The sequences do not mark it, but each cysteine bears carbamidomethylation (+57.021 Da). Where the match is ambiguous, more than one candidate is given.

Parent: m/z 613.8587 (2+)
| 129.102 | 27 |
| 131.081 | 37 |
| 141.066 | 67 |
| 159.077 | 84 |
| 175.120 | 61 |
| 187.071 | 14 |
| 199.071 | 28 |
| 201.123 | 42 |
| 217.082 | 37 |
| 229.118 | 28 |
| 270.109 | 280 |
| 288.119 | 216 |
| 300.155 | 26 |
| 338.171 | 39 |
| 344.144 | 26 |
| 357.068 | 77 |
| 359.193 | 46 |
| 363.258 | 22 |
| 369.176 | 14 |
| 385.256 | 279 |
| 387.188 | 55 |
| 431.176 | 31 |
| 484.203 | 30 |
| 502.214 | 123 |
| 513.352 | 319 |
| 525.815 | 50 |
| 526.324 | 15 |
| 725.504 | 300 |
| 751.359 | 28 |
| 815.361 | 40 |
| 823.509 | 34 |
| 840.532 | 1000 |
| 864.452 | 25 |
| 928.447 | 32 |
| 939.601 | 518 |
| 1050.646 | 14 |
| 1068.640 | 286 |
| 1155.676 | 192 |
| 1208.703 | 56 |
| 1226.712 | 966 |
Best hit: ASEVDIVKPLR
Probability correct: 0.99
Modified residues: none
Error: -0.2 ppm
Explained intensity: 93%
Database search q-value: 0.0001
Protein: Programmed cell death 6-interacting protein (LOC113493341, A0A7E5VFQ6)
Residues: 28-38
Taxon: Trichoplusia ni
Neutral mass: 1225.703 Da
Order not fixed by the main ion series: I6-V7, P9-L10
Identified fragments:
840.532 y7
1226.712 precursor
939.601 y8
513.352 y4
725.504 y6
1068.640 y9
270.109 b3-H2O
385.256 y3
288.119 b3
1155.676 y10
502.214 b5
159.077 b2
141.066 b2-H2O
175.120 y1
387.188 b4
525.815 y9-H2O++
359.193 a4
201.123 int(EV-CO)
131.081 a2
217.082 int(SE)
823.509 y7-NH3
431.176 int(SEVD)
484.203 b5-H2O
199.071 int(SE-H2O)
229.118 int(EV)
344.144 int(EVD)
363.258 y6++
369.176 b4-H2O

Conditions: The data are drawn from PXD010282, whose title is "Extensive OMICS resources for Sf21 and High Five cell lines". Species listed for the study: Spodoptera frugiperda and Trichoplusia ni. Sample details: strain: High Five; material: cells; extract: tryptic peptides, high pH reversed-phase prefractionated; method: MaxQuant Andromeda peak list, HCD FTMS. Proteins were subjected to digestion with trypsin. The software merged each recognised isotope cluster into one peak at charge 1.